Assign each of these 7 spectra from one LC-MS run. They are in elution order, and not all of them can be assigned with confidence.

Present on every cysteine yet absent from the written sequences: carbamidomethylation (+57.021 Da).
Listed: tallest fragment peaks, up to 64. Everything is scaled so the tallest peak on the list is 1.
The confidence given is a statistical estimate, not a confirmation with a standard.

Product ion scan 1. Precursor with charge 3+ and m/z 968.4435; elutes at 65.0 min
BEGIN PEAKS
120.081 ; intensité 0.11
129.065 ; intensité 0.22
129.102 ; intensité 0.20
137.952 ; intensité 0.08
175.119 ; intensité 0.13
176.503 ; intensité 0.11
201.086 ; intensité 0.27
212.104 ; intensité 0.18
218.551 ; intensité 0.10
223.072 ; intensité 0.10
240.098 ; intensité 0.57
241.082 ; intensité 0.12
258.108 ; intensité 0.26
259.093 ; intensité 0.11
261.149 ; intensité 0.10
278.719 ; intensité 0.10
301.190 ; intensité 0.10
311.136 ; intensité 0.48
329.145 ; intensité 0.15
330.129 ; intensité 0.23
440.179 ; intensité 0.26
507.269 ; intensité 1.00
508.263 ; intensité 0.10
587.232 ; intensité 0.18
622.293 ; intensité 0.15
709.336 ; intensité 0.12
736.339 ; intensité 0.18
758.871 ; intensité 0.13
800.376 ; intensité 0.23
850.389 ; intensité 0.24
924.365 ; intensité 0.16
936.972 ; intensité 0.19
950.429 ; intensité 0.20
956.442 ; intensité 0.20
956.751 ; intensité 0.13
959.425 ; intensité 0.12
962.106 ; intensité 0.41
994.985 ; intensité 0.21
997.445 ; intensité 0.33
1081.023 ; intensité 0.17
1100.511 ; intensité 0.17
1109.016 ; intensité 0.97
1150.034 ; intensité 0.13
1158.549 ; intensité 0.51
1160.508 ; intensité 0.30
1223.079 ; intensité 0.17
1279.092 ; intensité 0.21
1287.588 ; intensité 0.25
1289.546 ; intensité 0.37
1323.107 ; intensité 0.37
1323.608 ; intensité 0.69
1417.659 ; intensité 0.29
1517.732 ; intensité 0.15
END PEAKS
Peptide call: not identified

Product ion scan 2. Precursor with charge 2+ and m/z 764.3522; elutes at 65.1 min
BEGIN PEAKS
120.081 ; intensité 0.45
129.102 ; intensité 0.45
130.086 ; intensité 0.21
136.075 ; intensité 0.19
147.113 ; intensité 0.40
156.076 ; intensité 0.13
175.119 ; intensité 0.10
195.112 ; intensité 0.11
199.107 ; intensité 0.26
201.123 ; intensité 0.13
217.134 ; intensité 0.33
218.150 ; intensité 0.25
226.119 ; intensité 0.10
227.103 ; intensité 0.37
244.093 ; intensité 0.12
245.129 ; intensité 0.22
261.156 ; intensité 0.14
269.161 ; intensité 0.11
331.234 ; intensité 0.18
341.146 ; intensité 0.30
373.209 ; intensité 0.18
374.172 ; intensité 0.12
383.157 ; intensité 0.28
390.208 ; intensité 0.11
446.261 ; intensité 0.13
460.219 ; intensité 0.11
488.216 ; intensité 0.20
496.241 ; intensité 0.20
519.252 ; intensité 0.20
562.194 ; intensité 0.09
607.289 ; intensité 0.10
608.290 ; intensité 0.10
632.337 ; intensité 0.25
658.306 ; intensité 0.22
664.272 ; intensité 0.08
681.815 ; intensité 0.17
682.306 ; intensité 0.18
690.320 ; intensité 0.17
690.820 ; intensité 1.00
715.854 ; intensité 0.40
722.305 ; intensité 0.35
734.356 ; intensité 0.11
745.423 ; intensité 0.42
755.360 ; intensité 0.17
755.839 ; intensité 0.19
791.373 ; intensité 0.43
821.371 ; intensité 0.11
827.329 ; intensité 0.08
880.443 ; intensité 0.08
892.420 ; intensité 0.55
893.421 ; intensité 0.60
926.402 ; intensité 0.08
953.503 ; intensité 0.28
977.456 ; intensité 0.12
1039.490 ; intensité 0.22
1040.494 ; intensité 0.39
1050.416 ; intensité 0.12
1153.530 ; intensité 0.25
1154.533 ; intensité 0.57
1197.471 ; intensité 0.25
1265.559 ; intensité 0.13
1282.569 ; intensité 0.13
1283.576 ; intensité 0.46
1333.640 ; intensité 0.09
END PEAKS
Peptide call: no confident match
Part of the spectrum fits: FPENFTGCQDLAK/2 at m/z 763.85, with y1 147.113, y2 218.150, b2 245.129, y3 331.234, b3 374.172, y4 446.261, b4 488.216, y7 791.373, y8 892.420, y9 1039.490, y10 1153.530, y11 1282.569

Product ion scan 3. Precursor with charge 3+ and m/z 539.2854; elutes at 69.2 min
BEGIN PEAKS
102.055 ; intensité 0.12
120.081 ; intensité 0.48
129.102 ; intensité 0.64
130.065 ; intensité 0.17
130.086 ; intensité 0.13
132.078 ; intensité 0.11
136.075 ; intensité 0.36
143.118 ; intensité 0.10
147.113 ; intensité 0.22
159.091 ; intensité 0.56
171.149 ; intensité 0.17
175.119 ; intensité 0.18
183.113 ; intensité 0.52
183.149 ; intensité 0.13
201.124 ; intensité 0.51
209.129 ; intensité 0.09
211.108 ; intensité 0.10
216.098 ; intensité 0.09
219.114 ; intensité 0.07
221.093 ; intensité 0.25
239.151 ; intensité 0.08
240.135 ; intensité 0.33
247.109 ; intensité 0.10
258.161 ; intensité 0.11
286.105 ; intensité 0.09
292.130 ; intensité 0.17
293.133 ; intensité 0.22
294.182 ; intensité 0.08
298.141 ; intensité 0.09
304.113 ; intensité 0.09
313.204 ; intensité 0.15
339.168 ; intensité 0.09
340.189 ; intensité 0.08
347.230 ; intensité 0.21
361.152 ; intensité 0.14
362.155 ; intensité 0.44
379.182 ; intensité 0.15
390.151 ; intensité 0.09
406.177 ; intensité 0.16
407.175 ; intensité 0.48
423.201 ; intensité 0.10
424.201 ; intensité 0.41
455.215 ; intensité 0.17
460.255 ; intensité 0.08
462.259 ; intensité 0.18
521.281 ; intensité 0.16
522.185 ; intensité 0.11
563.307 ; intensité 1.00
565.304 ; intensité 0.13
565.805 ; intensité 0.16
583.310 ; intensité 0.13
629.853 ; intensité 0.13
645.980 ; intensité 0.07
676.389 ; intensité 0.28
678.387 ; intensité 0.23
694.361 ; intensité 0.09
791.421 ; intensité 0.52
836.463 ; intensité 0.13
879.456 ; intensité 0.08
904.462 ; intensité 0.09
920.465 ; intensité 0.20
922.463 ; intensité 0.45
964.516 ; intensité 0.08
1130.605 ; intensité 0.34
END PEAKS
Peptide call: unidentified

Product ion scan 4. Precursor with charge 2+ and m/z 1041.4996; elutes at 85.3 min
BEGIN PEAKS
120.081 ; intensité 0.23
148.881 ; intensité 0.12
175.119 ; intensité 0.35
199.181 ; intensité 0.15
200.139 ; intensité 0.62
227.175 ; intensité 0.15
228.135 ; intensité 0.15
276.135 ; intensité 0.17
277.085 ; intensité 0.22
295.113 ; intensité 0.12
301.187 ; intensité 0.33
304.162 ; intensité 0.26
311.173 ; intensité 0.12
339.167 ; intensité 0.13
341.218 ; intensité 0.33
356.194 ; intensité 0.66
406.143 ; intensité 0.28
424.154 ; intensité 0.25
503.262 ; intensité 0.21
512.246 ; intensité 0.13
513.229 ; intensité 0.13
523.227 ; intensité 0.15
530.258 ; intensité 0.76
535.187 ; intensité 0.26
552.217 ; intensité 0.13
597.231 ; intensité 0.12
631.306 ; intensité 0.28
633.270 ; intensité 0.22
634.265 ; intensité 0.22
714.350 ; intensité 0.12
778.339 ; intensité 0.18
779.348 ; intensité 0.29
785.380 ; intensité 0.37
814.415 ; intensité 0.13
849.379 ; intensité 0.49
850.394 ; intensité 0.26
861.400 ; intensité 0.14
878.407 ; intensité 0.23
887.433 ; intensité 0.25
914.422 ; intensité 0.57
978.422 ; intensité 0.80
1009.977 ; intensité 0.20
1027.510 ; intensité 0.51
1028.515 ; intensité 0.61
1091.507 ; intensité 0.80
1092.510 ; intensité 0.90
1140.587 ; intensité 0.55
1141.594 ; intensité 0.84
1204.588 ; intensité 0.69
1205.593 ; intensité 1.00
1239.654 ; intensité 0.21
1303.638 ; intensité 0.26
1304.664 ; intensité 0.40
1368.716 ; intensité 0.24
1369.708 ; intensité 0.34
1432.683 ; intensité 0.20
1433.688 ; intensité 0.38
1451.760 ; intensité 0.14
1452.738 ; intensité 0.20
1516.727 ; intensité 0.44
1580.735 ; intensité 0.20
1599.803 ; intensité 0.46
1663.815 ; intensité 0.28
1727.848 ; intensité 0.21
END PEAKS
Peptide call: NLQFM(+15.99)EVIIEAM(+15.99)TPEER, probability 99%
Annotation:
* 120.081 = imm. F
* 175.119 = y1
* 199.181 = II-CO internal
* 200.139 = a2
* 227.175 = II internal
* 228.135 = b2
* 276.135 = QF internal
* 277.085 = M(+15.99)E internal
* 295.113 = FM(+15.99) internal
* 304.162 = y2
* 339.167 = b3-NH3
* 356.194 = b3
* 406.143 = FM(+15.99)E-H2O internal
* 424.154 = FM(+15.99)E internal
* 503.262 = b4
* 512.246 = y4-H2O
* 513.229 = y4-NH3
* 523.227 = FM(+15.99)EV internal
* 530.258 = y4
* 552.217 = QFM(+15.99)E internal
* 631.306 = y5
* 633.270 = b5-NH3
* 778.339 = y6
* 779.348 = b6
* 785.380 = y7-CH4SO
* 814.415 = b7-CH4SO
* 849.379 = y7
* 878.407 = b7
* 914.422 = y8-CH4SO
* 978.422 = y8
* 1027.510 = y9-CH4SO
* 1028.515 = y9-CH4SO M+1
* 1091.507 = y9
* 1092.510 = y9 M+1
* 1140.587 = y10-CH4SO
* 1204.588 = y10
* 1205.593 = y10 M+1
* 1239.654 = y11-CH4SO
* 1304.664 = b11
* 1433.688 = b12-H2O

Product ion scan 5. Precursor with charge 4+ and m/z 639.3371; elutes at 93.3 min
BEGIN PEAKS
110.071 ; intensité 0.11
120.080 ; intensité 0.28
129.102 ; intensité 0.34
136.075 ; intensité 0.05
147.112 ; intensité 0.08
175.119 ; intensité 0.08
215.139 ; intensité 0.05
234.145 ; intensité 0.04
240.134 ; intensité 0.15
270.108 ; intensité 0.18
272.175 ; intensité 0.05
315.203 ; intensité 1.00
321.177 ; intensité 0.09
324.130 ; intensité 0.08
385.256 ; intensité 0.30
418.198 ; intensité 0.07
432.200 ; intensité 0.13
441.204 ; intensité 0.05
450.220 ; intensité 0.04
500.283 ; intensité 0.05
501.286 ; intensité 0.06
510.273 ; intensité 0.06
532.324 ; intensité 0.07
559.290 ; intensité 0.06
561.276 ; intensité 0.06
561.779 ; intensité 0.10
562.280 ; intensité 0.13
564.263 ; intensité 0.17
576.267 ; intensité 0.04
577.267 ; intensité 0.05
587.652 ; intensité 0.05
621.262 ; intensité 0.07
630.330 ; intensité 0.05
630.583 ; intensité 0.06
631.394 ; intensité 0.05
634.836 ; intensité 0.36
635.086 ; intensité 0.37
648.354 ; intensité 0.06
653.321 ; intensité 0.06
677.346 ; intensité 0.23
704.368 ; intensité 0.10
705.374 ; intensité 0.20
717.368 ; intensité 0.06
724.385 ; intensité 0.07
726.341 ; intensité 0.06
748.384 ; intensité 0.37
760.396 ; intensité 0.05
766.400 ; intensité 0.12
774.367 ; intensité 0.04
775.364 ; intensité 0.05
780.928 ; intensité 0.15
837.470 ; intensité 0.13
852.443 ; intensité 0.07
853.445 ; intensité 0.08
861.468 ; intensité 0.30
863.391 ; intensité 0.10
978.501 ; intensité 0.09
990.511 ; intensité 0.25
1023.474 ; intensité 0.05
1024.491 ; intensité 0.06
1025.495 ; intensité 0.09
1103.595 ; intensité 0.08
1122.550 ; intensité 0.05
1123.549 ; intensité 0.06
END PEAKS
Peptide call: EKEDELHLLTDKLELALNESSK, probability 99%
Annotation:
* 110.071 = imm. H
* 129.102 = y1-H2O
* 147.112 = y1
* 215.139 = LT internal
* 234.145 = y2
* 240.134 = b2-H2O
* 321.177 = y3
* 441.204 = b7²⁺
* 450.220 = y4
* 564.263 = y5
* 634.836 = precursor-H2O⁴⁺
* 635.086 = precursor-NH3⁴⁺
* 653.321 = b11-H2O²⁺
* 677.346 = y6
* 717.368 = b12-H2O²⁺
* 724.385 = y13²⁺
* 748.384 = y7
* 766.400 = y20³⁺
* 780.928 = y14²⁺
* 837.470 = y15²⁺
* 861.468 = y8
* 863.391 = b7-H2O
* 990.511 = y9
* 1103.595 = y10

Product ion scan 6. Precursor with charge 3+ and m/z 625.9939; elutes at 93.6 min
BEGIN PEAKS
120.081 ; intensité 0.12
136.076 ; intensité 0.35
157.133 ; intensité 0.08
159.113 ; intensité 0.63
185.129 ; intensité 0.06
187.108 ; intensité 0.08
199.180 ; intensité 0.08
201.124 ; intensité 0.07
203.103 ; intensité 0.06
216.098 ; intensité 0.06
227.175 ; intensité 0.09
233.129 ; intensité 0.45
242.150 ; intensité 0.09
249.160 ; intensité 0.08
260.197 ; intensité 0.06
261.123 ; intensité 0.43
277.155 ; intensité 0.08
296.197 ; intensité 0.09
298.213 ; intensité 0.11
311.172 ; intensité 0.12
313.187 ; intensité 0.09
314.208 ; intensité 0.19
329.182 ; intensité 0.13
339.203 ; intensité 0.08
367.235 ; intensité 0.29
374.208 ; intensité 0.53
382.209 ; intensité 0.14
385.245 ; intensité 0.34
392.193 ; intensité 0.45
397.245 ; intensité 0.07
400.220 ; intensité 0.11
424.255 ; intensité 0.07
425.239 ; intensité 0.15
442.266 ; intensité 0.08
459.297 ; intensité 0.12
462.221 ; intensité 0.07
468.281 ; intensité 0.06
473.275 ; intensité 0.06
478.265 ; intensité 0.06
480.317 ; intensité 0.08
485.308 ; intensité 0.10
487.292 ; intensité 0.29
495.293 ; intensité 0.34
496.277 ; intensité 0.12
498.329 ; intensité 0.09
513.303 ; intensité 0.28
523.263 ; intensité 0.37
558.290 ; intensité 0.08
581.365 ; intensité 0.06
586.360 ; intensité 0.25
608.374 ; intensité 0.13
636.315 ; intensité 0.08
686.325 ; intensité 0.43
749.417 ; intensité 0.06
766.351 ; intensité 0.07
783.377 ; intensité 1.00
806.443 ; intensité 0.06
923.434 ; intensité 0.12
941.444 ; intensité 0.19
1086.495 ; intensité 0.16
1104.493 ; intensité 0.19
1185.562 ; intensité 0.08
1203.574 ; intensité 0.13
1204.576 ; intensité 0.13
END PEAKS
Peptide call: SVPYLIVYGTPYSNRF, probability 90%
Annotation:
* 120.081 = imm. F
* 136.076 = imm. Y
* 159.113 = a2
* 187.108 = b2
* 374.208 = PYL internal
* 392.193 = y6²⁺
* 462.221 = y8-H2O²⁺
* 473.275 = VPYL internal
* 487.292 = PYLI internal
* 523.263 = y4
* 586.360 = PYLIV internal
* 686.325 = y5
* 749.417 = PYLIVY internal
* 766.351 = y6-NH3
* 783.377 = y6
* 923.434 = y8-H2O
* 941.444 = y8
* 1086.495 = y9-H2O
* 1185.562 = y10-H2O
* 1203.574 = y10
* 1204.576 = y10 M+1

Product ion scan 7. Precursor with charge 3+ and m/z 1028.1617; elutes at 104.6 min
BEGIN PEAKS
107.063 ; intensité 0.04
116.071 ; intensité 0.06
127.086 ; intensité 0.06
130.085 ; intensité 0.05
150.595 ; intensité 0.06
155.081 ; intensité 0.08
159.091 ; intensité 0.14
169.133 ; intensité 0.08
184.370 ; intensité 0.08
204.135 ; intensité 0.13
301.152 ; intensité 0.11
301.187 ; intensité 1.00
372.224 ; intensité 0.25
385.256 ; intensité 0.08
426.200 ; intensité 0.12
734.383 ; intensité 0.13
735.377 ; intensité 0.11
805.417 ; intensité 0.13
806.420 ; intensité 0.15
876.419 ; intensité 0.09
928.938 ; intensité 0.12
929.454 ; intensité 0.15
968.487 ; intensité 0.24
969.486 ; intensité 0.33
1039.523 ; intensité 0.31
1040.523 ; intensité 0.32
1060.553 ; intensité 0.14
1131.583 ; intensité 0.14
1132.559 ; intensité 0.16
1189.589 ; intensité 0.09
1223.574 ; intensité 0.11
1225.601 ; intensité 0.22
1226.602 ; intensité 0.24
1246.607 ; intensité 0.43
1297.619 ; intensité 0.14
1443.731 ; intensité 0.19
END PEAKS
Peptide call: no reliable match

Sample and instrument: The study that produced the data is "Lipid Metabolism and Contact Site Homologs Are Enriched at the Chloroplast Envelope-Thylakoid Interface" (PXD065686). In terms of species, the sample is from Lathyrus oleraceus. Sample conditions: material: chloroplast membrane fraction; extract: sucrose gradient membrane fraction, in-gel tryptic digest. The protease here was trypsin. Measurements were performed with Orbitrap Eclipse as the instrument.